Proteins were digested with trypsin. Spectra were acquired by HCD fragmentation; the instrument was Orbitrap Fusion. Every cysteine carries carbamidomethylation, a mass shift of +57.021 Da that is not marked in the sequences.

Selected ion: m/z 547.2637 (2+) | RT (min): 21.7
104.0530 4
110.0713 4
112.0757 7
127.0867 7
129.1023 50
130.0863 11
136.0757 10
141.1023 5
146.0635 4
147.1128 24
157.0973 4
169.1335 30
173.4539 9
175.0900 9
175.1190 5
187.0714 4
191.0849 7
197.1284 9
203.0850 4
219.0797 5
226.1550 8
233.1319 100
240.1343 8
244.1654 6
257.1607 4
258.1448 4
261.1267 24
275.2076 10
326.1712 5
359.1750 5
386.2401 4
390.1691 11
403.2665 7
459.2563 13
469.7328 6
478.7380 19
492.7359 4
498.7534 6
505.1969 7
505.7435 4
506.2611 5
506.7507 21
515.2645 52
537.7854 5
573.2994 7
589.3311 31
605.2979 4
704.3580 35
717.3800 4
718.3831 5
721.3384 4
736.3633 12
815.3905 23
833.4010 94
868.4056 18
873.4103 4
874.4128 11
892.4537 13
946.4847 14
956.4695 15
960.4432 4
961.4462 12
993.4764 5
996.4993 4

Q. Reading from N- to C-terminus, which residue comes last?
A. Lysine (K)

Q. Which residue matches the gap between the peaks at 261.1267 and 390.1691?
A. Spacing 129.0424 -> glutamate (E), residue mass 129.0426.

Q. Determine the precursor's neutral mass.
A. Computed: 1092.513 Da. Method: (m/z − 1.00728) × 2.

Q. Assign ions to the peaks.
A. 147.1128 -> y1 +K, 704.3580 -> y6, 833.4010 -> y7 +E, 946.4847 -> y8 +L, 261.1267 -> b2 +M[+15.9949]L, 390.1691 -> b3 +E, 129.1023 -> y1-18, 130.0863 -> y1-17, 257.1607 -> y2-18, 258.1448 -> y2-17, 815.3905 -> y7-18, 197.1284 -> b2-64, 326.1712 -> b3-64, 233.1319 -> a2, 515.2645 -> p-64^2, 104.0530 -> immonium M

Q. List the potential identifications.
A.
- M[+15.9949]LETAEQQK | 99%

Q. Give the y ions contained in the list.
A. y1, y6, y7 and y8.

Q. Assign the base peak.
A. The annotation at m/z 233.1319 is a2, which stands for the first 2 residues (ML), charge 1+, minus CO.

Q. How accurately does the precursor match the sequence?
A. Expected m/z 547.2633; deviation +0.7 ppm.